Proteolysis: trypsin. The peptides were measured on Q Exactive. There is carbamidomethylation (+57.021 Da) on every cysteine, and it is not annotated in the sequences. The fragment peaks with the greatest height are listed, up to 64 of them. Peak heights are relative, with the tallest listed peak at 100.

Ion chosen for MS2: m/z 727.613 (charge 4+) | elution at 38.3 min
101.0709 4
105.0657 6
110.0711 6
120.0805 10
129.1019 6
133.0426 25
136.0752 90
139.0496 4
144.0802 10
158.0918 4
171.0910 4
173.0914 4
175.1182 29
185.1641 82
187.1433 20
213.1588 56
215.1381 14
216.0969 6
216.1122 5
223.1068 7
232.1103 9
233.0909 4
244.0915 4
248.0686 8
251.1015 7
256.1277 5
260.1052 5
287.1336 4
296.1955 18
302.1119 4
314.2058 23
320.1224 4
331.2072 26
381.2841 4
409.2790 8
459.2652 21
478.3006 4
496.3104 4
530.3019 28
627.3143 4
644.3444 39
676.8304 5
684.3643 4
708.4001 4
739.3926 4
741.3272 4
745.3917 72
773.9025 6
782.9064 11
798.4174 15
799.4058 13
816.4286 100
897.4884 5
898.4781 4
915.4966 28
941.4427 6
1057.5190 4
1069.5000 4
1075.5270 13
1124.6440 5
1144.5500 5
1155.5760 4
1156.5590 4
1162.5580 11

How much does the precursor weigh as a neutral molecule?
The neutral mass is 2906.423 Da, from (m/z − 1.00728) × 4.

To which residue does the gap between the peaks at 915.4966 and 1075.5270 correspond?
The two peaks differ by 160.0304; this matches cysteine (C) with carbamidomethylation, residue mass 160.0306.

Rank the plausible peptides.
VLTLSLGHVGFQDAGSYSCVATNAQGVR
Probability: 0.99

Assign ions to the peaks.
175.12 = y1 | 331.21 = y3 | 459.27 = y4 | 530.30 = y5 | 644.34 = y6 | 745.39 = y7 | 816.43 = y8 | 915.50 = y9 | 1075.53 = y10 | 1162.56 = y11 | 213.16 = b2 | 314.21 = b3 | 1124.64 = b11 | 684.36 = b13^2 | 158.09 = y1-NH3 | 627.31 = y6-NH3 | 798.42 = y8-H2O | 799.41 = y8-NH3 | 897.49 = y9-H2O | 898.48 = y9-NH3 | 1057.52 = y10-H2O | 1144.55 = y11-H2O | 296.20 = b3-H2O | 409.28 = b4-H2O | 496.31 = b5-H2O | 739.39 = b15-H2O^2 | 782.91 = b16-H2O^2 | 185.16 = a2 | 173.09 = internal AT | 187.14 = internal LT-CO | 215.14 = internal LT | 216.10 = internal TN | 223.11 = internal SY-CO | 232.11 = internal CV-CO | 233.09 = internal SY-H2O | 244.09 = internal QD | 248.07 = internal SC | 251.10 = internal SY | 260.11 = internal CV | 287.13 = internal ATN | 101.07 = imm Q | 110.07 = imm H | 120.08 = imm F | 133.04 = imm C(cam) | 136.08 = imm Y

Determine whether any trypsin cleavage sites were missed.
The peptide contains none.

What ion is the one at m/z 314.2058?
For m/z 314.2058, the assignment is b3: the first 3 residues (VLT), charge 1+.

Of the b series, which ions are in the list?
b2, b3, b11 and b13.

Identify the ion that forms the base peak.
m/z 816.4286 is due to y8, that is, the last 8 residues (ATNAQGVR), charge 1+.